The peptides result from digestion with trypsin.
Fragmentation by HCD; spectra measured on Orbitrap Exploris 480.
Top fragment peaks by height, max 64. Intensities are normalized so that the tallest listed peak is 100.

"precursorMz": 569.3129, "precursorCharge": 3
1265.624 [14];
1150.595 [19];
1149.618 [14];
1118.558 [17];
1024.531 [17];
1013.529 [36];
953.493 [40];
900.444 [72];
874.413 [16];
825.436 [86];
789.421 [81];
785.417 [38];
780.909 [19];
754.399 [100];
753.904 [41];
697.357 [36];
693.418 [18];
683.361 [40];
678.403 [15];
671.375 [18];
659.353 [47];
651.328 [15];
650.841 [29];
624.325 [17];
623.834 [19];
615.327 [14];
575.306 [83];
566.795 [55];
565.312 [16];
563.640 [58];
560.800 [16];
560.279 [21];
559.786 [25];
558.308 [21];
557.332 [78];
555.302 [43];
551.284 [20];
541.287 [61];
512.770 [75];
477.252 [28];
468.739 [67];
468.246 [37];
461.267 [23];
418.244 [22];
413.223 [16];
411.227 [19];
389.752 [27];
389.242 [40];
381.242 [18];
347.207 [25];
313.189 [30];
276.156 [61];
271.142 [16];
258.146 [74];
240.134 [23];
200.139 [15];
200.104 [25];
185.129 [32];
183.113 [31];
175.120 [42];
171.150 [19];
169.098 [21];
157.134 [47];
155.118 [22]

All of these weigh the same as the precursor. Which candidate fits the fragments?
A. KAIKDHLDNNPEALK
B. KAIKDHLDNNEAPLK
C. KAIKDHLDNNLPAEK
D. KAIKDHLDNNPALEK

D, namely KAIKDHLDNNPALEK.

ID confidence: almost certain, 99%
Assignments: 276.156 (y2), 389.242 (y3), 557.332 (y5), 671.375 (y6), 785.417 (y7), 900.444 (y8), 1013.529 (y9), 1150.595 (y10), 1265.624 (y11), 697.357 (y12++), 753.904 (y13++), 789.421 (y14++), 200.139 (b2), 347.207 (b6++), 461.267 (b8++), 1149.618 (b10), 575.306 (b10++), 623.834 (b11++), 659.353 (b12++), 258.146 (y2-H2O), 780.909 (y14-NH3++), 183.113 (b2-NH3), 566.795 (b10-NH3++), 615.327 (b11-NH3++), 650.841 (b12-NH3++), 563.640 (precursor-NH3+++), 157.134 (int(AI-CO)), 169.098 (int(PA)), 185.129 (int(AI)), 411.227 (int(PALE))